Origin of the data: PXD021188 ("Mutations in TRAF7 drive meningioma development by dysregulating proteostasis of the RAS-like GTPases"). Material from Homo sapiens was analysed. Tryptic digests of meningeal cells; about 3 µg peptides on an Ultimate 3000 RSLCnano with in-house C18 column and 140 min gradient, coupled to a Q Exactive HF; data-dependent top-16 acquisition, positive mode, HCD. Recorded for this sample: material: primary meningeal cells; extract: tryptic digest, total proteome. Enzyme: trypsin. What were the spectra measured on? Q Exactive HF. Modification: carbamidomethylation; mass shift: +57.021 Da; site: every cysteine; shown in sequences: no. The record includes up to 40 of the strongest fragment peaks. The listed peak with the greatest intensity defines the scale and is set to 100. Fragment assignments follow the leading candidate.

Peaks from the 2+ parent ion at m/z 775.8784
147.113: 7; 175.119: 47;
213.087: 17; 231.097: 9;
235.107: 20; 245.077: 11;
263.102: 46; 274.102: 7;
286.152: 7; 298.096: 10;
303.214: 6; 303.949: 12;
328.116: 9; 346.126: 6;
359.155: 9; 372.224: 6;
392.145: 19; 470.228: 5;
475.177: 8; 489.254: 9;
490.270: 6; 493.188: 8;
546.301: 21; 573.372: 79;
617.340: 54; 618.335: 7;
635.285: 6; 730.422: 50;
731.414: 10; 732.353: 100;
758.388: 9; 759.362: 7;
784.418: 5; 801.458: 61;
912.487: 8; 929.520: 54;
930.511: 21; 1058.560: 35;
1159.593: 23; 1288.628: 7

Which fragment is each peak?
y1+: 147.113
int(ET-H2O): 213.087
int(ET): 231.097
a2+: 235.107
int(DE): 245.077
b2+: 263.102
int(ER): 286.152
y2+: 303.214
int(DET-H2O): 328.116
int(DET): 346.126
int(TEQ): 359.155
b3+: 392.145
b4-H2O+: 475.177
b4+: 493.188
y4+: 546.301
y5+: 617.340
y6+: 730.422
y7+: 801.458
y8-NH3+: 912.487
y8+: 929.520
y9+: 1058.560
y10+: 1159.593

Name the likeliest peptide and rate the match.
FDETEQALANERK, very high, 99%

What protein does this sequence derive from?
Probable ATP-dependent RNA helicase DDX46 (DDX46, Q7L014), residues 780 to 792.

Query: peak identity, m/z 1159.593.
The ion observed at m/z 1159.593 is y10+. It represents the last 10 residues (TEQALANERK), charge 1+.